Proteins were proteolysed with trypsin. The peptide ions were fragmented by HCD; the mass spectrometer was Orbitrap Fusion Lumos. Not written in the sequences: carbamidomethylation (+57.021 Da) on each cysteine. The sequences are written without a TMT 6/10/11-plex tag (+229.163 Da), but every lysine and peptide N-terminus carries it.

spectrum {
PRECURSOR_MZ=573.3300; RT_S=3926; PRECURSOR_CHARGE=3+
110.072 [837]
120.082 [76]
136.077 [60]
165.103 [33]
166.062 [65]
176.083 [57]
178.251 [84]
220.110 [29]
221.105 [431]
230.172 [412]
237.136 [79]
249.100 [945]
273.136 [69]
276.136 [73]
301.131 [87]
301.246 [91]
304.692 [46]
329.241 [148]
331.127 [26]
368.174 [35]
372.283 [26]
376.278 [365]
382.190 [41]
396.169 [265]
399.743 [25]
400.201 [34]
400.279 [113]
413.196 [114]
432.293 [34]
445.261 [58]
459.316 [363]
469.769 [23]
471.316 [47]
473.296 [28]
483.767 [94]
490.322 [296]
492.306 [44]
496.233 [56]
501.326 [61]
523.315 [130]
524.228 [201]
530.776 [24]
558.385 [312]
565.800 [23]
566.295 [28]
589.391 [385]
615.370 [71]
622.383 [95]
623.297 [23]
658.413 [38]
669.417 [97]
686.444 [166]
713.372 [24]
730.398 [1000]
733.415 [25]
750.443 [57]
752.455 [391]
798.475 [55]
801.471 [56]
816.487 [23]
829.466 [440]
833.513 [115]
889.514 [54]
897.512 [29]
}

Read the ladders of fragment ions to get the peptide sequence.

The neutral mass calculated from the precursor m/z 573.3300 and charge 3+ is 1716.968 Da.

y ions in order from the C-terminus, measured from water plus a proton (19.018):
y1 376.278: +357.260 = K(+229.16)
y2 490.322: +114.044 = N
y3 589.391: +99.069 = V
y4 752.455: +163.064 = Y
y5 889.514: +137.059 = H
From: last y ion; to: whole peptide (MH+); difference: 828.46 = a gap, left open

b series, N-terminal residue first, counted from a proton (1.007):
b1 329.241: +328.234 = V with the terminal +229.16
b2 400.279: +71.038 = A
b3 501.326: +101.047 = T
b4 615.370: +114.044 = N
b5 730.398: +115.028 = D
b6 829.466: +99.068 = V

The peptide that matches is VATNDVHYVNK, with a calculated mass of 1716.956 Da.

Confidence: 0.99
What each peak is: 110.07 (immonium H), 136.08 (immonium Y), 230.17 (tag ion), 237.14 (internal VH), 273.14 (internal HY-CO), 301.13 (internal HY), 301.25 (a1), 329.24 (b1), 331.13 (internal TND), 372.28 (a2), 376.28 (y1), 400.20 (internal VHY), 400.28 (b2), 445.26 (y5²⁺), 473.30 (y2-NH3), 483.77 (b7²⁺), 490.32 (y2), 501.33 (b3), 589.39 (y3), 615.37 (b4), 713.37 (b5-NH3), 730.40 (b5), 752.46 (y4), 801.47 (a6), 829.47 (b6), 889.51 (y5)